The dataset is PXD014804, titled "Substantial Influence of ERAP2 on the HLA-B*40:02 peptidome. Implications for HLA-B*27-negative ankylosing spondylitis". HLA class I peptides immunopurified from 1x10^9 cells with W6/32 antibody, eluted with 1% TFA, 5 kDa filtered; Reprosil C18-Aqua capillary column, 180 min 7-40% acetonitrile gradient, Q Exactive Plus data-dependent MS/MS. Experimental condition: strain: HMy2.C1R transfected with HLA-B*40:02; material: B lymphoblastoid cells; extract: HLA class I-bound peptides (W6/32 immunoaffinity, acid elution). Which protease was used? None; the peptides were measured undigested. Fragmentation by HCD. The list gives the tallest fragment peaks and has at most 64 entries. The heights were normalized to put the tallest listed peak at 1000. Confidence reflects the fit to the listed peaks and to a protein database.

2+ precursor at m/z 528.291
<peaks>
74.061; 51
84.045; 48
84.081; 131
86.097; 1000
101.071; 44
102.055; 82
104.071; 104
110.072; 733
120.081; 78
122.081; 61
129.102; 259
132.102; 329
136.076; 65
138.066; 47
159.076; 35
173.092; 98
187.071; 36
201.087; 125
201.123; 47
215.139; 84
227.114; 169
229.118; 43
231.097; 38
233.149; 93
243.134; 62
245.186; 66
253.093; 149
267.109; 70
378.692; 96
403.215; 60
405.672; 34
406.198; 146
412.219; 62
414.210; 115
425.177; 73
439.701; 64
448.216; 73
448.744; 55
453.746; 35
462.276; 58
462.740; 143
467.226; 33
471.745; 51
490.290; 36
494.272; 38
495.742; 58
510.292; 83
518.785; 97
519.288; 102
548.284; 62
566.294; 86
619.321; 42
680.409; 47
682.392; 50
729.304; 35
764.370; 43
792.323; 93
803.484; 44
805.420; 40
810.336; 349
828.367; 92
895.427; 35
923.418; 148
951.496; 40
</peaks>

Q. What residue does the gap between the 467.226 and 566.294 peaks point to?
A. That is a gap of 99.068, so it matches valine (V) (residue mass 99.068).

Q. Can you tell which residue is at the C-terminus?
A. Leucine or isoleucine, L/I.

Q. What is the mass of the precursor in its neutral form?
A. 1054.567 Da = 2 × (m/z − 1.00728).

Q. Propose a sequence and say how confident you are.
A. HDLTVKETI
Confidence: 99%
Next best: none in contention

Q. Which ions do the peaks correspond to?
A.
132.102,y1
233.149,y2
490.290,y4
803.484,y7
253.093,b2
467.226,b4
566.294,b5
412.219,b7(2+)
462.740,b8(2+)
215.139,y2-H2O
548.284,b5-H2O
805.420,b7-H2O
403.215,b7-H2O(2+)
519.288,precursor-H2O(2+)
201.123,internal TV
229.118,internal DL
231.097,internal ET
74.061,immonium T
84.045,immonium E-H2O
84.081,immonium K-NH3
86.097,immonium L/I
102.055,immonium E
110.072,immonium H

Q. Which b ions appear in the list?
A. b2, b4, b5, b7 and b8.

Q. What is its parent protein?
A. WD and tetratricopeptide repeats protein 1 (WDTC1, Q8N5D0), residues 119 to 127.